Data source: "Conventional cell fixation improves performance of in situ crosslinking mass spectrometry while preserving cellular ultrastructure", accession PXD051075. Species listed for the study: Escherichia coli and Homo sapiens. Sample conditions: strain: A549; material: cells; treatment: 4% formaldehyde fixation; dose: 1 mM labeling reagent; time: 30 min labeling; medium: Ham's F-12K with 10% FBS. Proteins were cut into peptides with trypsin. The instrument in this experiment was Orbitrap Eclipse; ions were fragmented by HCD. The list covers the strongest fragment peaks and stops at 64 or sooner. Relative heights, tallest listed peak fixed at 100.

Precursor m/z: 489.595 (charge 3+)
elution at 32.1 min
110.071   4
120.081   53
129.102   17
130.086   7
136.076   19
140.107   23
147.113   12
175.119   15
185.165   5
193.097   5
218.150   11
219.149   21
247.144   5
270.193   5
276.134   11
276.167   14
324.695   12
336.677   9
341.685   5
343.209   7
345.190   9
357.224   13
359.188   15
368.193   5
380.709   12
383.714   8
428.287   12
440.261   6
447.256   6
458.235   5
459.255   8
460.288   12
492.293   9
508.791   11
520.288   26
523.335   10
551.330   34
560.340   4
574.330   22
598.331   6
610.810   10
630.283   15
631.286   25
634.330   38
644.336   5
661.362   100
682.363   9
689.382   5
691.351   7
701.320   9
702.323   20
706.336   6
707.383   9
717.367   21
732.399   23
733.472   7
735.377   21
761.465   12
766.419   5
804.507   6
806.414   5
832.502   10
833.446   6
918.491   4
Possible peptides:
* RLSYNTASNK[Propionyl]TR (confidence 0.90)
Mods: propionylation on K10 | Molecular formula: C61H103N21O21 | Theoretical neutral mass: 1465.7637 Da | Share of listed intensity explained: 44% | Source protein: Large ribosomal subunit protein eL34 (RPL34, P49207) | Protein positions: 10-21 | Residues whose order the peaks leave open: R1-L2
Fragment annotation: immonium Y = 136.076; y1 = 175.119; b2 = 270.193; y2 = 276.167; b3 = 357.224; b6-H2O++ = 359.188; b6++ = 368.193; y3 = 460.288; a4 = 492.293; b4 = 520.288; y4 = 574.330; b5 = 634.330; y5-NH3 = 644.336; y5 = 661.362; a6 = 707.383; b6-H2O = 717.367; y6 = 732.399; b6 = 735.377; b7 = 806.414; y7 = 833.446